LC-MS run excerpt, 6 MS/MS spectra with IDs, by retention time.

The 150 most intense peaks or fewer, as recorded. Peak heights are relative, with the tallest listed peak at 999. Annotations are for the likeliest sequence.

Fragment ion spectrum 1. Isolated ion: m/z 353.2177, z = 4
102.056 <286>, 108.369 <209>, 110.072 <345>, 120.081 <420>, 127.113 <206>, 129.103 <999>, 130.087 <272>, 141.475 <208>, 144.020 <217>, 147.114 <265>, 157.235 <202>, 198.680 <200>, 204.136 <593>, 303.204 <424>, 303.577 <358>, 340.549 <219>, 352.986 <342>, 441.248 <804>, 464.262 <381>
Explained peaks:
147.114: y1
204.136: y2
303.204: y3
441.248: b8^2
129.103: y1-18
130.087: y1-17
464.262: internal VHNI
110.072: imm(H)
Call: KVTTTVHNIIVGK, fairly confident, 90%
Formula: C63H112N18O18; Matched intensity: 59%; From protein: Oxysterol-binding protein (OSBP, E1BPW1); Observed mass: 1408.842 Da; Order not fixed by the main ion series: K1-N8

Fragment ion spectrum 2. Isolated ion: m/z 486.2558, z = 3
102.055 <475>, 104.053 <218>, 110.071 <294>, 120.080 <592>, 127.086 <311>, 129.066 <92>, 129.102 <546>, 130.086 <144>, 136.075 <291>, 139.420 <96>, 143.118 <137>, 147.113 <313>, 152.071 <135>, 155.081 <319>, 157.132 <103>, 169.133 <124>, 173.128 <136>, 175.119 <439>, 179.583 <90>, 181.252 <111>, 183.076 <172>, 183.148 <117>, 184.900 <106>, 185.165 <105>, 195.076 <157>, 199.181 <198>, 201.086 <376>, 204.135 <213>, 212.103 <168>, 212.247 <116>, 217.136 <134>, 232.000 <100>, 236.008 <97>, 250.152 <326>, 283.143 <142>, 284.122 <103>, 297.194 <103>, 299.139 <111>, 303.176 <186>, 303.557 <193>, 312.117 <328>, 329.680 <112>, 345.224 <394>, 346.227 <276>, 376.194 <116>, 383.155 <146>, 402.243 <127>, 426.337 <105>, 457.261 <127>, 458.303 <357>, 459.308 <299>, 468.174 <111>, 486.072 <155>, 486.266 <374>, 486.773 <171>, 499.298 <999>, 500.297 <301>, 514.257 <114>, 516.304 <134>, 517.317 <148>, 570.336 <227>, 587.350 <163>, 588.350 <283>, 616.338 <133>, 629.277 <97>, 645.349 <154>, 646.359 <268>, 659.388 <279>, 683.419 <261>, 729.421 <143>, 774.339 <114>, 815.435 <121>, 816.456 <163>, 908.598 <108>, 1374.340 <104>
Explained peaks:
175.119: y1
303.176: y2
402.243: y3
499.298: y4
250.152: y4^2
570.336: y5
683.419: y6
514.257: b5
774.339: b7
486.266: a5
102.055: imm(E)
104.053: imm(M)
Call: TGLQNMELAPVQR, confident, 99%
Formula: C61H105N19O20S; Matched intensity: 25%; From protein: LLGL scribble cell polarity complex component 2 (LLGL2, A0AAA9SWS7); Observed mass: 1455.746 Da; Order not fixed by the main ion series: T1-N5, M6-E7

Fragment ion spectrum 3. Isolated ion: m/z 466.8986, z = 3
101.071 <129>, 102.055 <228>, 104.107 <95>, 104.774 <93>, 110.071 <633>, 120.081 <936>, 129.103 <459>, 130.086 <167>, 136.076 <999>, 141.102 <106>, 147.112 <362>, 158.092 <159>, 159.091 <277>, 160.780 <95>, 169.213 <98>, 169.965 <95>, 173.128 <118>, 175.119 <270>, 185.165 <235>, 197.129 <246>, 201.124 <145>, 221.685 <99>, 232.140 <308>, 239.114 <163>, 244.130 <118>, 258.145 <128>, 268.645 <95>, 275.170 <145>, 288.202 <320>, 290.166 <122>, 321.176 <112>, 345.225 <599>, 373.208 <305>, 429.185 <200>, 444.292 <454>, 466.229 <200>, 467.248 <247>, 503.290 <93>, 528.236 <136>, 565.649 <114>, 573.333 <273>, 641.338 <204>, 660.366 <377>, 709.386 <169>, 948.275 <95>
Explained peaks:
175.119: y1
232.140: y2
345.225: y3
444.292: y4
573.333: y5
660.366: y6
429.185: b3
158.092: y1-17
101.071: imm(Q)
102.055: imm(E)
120.081: imm(F)
136.076: imm(Y)
159.091: imm(W)
Call: WNQFYSEVLGR, confident, 99%
Formula: C65H91N17O18; Matched intensity: 47%; Observed mass: 1397.674 Da; Order not fixed by the main ion series: W1-Q3, F4-Y5

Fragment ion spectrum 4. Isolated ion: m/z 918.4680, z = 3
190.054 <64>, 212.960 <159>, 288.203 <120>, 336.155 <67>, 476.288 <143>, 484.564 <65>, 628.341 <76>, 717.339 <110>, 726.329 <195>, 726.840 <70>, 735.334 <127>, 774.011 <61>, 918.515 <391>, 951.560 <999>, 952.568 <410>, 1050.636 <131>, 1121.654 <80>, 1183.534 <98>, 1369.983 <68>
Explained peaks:
288.203: y2
628.341: y5
951.560: y8
476.288: y8^2
1050.636: y9
1121.654: y10
190.054: b1
1183.534: b11
735.334: b14^2
726.329: b14-18^2
336.155: internal TYA
952.568: y8 M+1
Call: [+42.0106]-M[+15.9949]TPTGTQHSLAGQTYAVPLIQPDLR, fairly confident, 90%
Formula: C120H193N33O39S; Matched intensity: 73%; From protein: WASH complex subunit 1 (WASHC1, A7Z063); Observed mass: 2752.382 Da; Order not fixed by the main ion series: T2-A11, G12-T14, P18-I20, Q21-D23, L24-R25

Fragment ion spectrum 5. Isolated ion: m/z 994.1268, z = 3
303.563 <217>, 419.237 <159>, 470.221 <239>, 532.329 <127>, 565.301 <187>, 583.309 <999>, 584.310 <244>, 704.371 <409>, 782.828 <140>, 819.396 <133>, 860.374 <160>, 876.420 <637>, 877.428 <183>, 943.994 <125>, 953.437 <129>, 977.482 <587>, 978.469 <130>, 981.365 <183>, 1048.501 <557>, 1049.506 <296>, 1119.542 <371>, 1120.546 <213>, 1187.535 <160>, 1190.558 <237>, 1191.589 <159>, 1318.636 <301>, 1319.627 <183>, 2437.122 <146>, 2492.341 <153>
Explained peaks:
419.237: y3
532.329: y4
704.371: y6
819.396: y7
876.420: y8
977.482: y9
1048.501: y10
1119.542: y11
1190.558: y12
1318.636: y14
470.221: b5
583.309: b6
565.301: b6-18
584.310: b6 M+1
877.428: y8 M+1
1049.506: y10 M+1
1120.546: y11 M+1
Call: IGDSPIPGSGAYADDM[+15.9949]VGAAAATGDGDILMR, fairly confident, 90%
Formula: C124H198N34O47S2; Matched intensity: 76%; From protein: N(4)-(Beta-N-acetylglucosaminyl)-L-asparaginase (AGA, F1MGY9); Observed mass: 2979.359 Da; Order not fixed by the main ion series: I1-P5, P7-V17, G18-A19, G26-D27, L29-R31

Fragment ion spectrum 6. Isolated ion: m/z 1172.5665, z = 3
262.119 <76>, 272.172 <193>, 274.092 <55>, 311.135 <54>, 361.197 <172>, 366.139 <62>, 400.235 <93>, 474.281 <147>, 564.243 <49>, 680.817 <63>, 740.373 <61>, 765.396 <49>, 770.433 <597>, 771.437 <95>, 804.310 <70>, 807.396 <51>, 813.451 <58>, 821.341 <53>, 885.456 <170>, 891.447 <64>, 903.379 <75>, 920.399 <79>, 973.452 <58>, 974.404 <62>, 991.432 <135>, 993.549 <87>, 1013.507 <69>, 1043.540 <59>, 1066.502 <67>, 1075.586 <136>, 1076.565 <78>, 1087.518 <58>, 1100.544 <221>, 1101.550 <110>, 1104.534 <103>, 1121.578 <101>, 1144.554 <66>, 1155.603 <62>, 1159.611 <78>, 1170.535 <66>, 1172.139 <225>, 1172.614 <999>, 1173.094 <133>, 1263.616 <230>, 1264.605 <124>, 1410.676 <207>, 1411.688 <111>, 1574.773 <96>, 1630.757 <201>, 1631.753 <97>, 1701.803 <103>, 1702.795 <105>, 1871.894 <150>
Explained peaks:
361.197: y2
474.281: y3
770.433: y6
885.456: y7
1013.507: y8
1100.544: y9
1263.616: y10
1410.676: y11
1630.757: y13
1871.894: y16
262.119: b2
920.399: b8
991.432: b9
1701.803: b17
804.310: b7-17
903.379: b8-17
974.404: b9-17
771.437: y6 M+1
1101.550: y9 M+1
1411.688: y11 M+1
1631.753: y13 M+1
1702.795: b17 M+1
Call: FNTEEEAVAIANAANVGLAGYFYSQDPAQIWR, confident, 99%
Formula: C159H231N41O50; Matched intensity: 48%; From protein: Succinate-semialdehyde dehydrogenase (ALDH5A1, A0AAA9TXM1); Observed mass: 3514.678 Da; Order not fixed by the main ion series: F1-N2, T3-V8, I10-V16, L18-A19, G20-Y21, P27-Q29, W31-R32

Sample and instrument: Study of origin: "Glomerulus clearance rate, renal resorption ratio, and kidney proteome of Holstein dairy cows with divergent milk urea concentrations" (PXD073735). Species: Bos taurus. Experimental condition: strain: German Holstein; material: kidney cortex and medulla; medium: total mixed ration, 15% crude protein. Enzyme: trypsin. The peptides were measured on Q Exactive HF.